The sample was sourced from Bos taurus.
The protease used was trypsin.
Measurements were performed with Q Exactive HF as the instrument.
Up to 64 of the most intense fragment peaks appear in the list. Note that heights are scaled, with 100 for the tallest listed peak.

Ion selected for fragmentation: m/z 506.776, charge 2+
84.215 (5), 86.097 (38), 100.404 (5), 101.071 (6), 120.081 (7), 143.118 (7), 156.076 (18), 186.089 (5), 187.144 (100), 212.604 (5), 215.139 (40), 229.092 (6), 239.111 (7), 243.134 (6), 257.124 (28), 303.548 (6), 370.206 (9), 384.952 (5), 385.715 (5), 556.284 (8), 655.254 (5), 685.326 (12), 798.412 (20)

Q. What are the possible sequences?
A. TLLEWLTH
Estimated confidence: 0.99

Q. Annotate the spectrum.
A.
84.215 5 ?
86.097 38 L/I immonium
100.404 5 ?
101.071 6 ?
120.081 7 ?
143.118 7 ?
156.076 18 y1+
186.089 5 ?
187.144 100 a2+
212.604 5 ?
215.139 40 b2+
229.092 6 ?
239.111 7 y2-H2O+
243.134 6 internal-LE
257.124 28 y2+
303.548 6 ?
370.206 9 y3+
384.952 5 ?
385.715 5 ?
556.284 8 y4+
655.254 5 ?
685.326 12 y5+
798.412 20 y6+

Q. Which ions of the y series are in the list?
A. y1, y2, y3, y4, y5 and y6.

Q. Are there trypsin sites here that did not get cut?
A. Count: 0.

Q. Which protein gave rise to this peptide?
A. Acyl-coenzyme A thioesterase 13 (ACOT13, F6QGE6), residues 90 to 97.

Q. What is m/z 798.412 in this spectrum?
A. m/z 798.412: y6+, the last 6 residues (LEWLTH), charge 1+.